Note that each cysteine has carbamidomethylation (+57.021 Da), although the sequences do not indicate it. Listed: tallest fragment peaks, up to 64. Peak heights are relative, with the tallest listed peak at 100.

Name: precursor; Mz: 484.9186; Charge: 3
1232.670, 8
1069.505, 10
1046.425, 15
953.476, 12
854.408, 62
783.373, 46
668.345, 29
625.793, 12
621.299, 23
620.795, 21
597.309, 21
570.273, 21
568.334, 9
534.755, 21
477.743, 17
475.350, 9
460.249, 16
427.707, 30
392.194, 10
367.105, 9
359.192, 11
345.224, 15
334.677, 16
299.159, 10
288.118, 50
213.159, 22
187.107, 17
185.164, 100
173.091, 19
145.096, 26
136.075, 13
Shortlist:
  VITADVADAHDVAR - very high
Modifications: none
Elemental formula: C61H101N19O22
Monoisotopic mass: 1451.7369 Da
Precursor mass error: -2.0 ppm
Protein's organism: Mycolicibacterium smegmatis
Precursor neutral mass: 1451.734 Da
Annotated peaks: 145.096 -> internal TA-CO, 173.091 -> internal TA, 185.164 -> a2+, 213.159 -> b2+, 288.118 -> internal TAD, 299.159 -> y5++, 334.677 -> y6++, 345.224 -> y3+, 427.707 -> y8++, 460.249 -> y4+, 534.755 -> y10++, 570.273 -> y11++, 597.309 -> y5+, 620.795 -> y12++, 621.299 -> y12++ isotope, 668.345 -> y6+, 783.373 -> y7+, 854.408 -> y8+, 953.476 -> y9+

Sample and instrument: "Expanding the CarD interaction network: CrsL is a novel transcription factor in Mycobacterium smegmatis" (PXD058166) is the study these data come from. Species sampled: Mycolicibacterium smegmatis. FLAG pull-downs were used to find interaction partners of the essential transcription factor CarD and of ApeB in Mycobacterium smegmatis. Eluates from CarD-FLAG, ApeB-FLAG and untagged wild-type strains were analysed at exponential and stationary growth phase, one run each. The sample: material: cells; genotype: ApeB-FLAG; treatment: anhydrotetracycline induction; dose: 10 ng/mL anhydrotetracycline; time: exponential phase (6 h); medium: Middlebrook 7H9 with 0.2% glycerol and 0.05% Tween 80; extract: anti-FLAG immunoprecipitation eluate. Protease: trypsin. Setup: Orbitrap Fusion Lumos, HCD.